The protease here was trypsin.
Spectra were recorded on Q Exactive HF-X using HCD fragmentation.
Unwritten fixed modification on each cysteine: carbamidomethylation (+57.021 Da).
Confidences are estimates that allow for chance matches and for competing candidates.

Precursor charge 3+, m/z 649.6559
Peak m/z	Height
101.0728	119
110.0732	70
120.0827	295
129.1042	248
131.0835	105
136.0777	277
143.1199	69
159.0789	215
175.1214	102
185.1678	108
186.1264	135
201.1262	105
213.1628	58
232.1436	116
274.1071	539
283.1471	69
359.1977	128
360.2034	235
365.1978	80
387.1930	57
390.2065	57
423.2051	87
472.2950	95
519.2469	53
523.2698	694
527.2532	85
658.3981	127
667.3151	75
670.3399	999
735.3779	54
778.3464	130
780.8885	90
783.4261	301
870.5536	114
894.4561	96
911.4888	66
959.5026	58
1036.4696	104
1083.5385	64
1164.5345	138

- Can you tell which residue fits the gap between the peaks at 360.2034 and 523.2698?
  The residue matching the gap of 163.0664 is tyrosine (Y), residue mass 163.0633.

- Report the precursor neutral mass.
  1945.946 Da, found by subtracting 1.00728 from the m/z and multiplying the difference by 3.

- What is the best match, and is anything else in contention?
  TGDIGKYEGDQLFYQGR (99%)

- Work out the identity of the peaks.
  670.3399 = y5; 523.2698 = y4; 274.1071 = b3; 783.4261 = y6; 120.0827 = immonium F; 136.0777 = immonium Y; 360.2034 = y3; 159.0789 = b2; 1164.5345 = b11; 186.1264 = internal GK; 359.1977 = a4; 101.0728 = immonium Q; 232.1436 = y2; 131.0835 = a2; 1036.4696 = b10; 175.1214 = y1; 894.4561 = y7-NH3; 780.8885 = y13^2+; 911.4888 = y7; 1083.5385 = y9; 387.1930 = b4; 735.3779 = b7

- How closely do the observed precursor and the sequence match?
  The calculated m/z comes out at 649.6463, for an error of +14.8 ppm.

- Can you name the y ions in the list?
  y1, y2, y3, y4, y5, y6, y7, y9 and y13.

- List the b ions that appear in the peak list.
  b2, b3, b4, b7, b10 and b11.